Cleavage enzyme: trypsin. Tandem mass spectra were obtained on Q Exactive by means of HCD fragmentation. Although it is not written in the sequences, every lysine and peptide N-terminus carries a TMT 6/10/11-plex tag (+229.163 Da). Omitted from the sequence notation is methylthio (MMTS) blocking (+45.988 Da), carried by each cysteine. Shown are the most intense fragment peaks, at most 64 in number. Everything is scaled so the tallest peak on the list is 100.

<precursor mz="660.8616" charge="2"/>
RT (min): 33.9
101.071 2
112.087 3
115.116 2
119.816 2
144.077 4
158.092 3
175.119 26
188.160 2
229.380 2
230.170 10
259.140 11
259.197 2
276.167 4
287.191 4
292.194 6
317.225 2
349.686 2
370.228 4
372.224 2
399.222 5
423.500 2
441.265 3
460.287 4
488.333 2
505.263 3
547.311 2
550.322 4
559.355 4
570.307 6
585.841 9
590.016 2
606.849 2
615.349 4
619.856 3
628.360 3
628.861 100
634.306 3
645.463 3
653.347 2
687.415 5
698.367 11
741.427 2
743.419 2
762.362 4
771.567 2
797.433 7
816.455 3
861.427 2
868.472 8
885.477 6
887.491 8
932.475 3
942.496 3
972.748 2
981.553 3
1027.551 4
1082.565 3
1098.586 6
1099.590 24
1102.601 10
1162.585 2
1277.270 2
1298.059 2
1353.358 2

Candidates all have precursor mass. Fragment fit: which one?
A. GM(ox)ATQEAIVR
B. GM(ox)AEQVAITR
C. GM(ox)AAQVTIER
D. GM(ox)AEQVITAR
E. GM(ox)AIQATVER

Chosen: B (GM(ox)AEQVAITR). Per candidate, the matched b and y ions number 5 for A, 13 for B, 5 for C, 11 for D and 5 for E.

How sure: 99%
Fragment assignments:
- 101.071: Q immonium
- 112.087: R-NH3 immonium
- 158.092: y1-NH3
- 175.119: y1
- 230.170: whole tag
- 259.140: y2-NH3
- 259.197: a1
- 276.167: y2
- 287.191: b1
- 370.228: b2-CH4SO
- 372.224: y3-NH3
- 441.265: b3-CH4SO
- 460.287: y4
- 505.263: b3
- 559.355: y5
- 570.307: b4-CH4SO
- 628.861: precursor-CH4SO++
- 634.306: b4
- 687.415: y6
- 698.367: b5-CH4SO
- 762.362: b5
- 797.433: b6-CH4SO
- 816.455: y7
- 861.427: b6
- 868.472: b7-CH4SO
- 887.491: y8
- 932.475: b7
- 981.553: b8-CH4SO
- 1027.551: b8-H2O